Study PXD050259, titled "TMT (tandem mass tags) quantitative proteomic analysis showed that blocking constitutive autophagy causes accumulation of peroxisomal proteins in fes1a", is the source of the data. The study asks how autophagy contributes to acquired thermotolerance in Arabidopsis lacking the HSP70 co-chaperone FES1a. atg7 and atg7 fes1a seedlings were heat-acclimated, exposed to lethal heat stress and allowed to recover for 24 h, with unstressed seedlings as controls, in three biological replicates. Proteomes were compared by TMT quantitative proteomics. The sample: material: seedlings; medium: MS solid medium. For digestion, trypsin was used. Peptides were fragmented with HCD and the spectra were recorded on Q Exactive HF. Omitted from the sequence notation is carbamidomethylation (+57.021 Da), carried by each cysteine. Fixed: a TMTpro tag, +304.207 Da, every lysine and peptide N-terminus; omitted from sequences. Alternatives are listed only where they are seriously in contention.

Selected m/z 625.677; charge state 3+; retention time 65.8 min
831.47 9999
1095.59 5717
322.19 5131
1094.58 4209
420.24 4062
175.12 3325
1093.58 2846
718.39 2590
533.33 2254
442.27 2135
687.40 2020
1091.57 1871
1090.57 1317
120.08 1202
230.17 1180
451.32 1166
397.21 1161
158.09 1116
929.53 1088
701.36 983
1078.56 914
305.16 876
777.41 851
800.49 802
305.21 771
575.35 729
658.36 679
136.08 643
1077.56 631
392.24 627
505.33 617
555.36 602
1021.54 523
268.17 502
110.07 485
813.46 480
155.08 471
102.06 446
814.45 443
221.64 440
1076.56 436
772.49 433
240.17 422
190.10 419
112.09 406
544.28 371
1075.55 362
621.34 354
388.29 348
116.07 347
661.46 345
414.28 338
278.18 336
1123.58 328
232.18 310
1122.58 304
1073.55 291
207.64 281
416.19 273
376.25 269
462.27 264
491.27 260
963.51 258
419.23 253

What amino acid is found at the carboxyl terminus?
It is arginine (R).

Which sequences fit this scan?
#1 HILDESVSDIVTSR 0.95
#2 HLLDESVSDIVTSR 0.05

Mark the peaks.
102.06,imm(E)
110.07,imm(H)
112.09,imm(R-NH3)
158.09,y1-NH3
175.12,y1
221.64,b1++
278.18,b2++
305.21,whole tag
392.24,b4++
414.28,a1
442.27,b1
462.27,y4
491.27,b6-H2O++
555.36,b2
575.35,y5
777.41,y7
963.51,y9
Probable co-eluting peptide: DIPGIEFR (2+), giving y2 322.19, b2 533.33, y5 621.34, b4 687.40, y6 718.39, b5 800.49, y7 831.47, b6 929.53